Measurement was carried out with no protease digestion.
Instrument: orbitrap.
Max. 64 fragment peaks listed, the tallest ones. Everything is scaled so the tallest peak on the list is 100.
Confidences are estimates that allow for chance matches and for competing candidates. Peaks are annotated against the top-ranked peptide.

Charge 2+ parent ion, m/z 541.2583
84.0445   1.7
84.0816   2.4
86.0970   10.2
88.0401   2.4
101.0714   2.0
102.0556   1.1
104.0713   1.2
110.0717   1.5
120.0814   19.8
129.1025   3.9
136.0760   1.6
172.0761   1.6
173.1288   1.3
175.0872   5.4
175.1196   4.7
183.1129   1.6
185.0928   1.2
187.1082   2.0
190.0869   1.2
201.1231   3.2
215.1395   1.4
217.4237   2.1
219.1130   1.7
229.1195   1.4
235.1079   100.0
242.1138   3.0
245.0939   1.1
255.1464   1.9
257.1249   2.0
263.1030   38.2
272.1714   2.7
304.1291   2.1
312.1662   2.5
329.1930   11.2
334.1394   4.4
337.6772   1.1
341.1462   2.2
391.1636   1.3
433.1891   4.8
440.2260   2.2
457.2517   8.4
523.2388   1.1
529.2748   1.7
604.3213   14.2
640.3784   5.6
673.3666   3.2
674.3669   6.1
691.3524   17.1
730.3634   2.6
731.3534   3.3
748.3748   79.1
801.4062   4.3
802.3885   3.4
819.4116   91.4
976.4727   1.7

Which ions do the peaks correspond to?
- 84.0445: imm. Q-NH3
- 88.0401: a1
- 101.0714: imm. Q
- 120.0814: imm. F
- 175.1196: y1
- 219.1130: int(FA)
- 235.1079: a2
- 245.0939: b2-H2O
- 255.1464: y2-NH3
- 263.1030: b2
- 272.1714: y2
- 312.1662: y3-NH3
- 329.1930: y3
- 334.1394: b3
- 391.1636: b4
- 440.2260: y4-NH3
- 457.2517: y4
- 604.3213: y5
- 691.3524: y6
- 730.3634: y7-H2O
- 731.3534: y7-NH3
- 748.3748: y7
- 801.4062: y8-H2O
- 802.3885: y8-NH3
- 819.4116: y8

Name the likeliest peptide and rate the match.
1. DFAGSFQGPR (prob. 99%)

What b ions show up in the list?
b2, b3 and b4.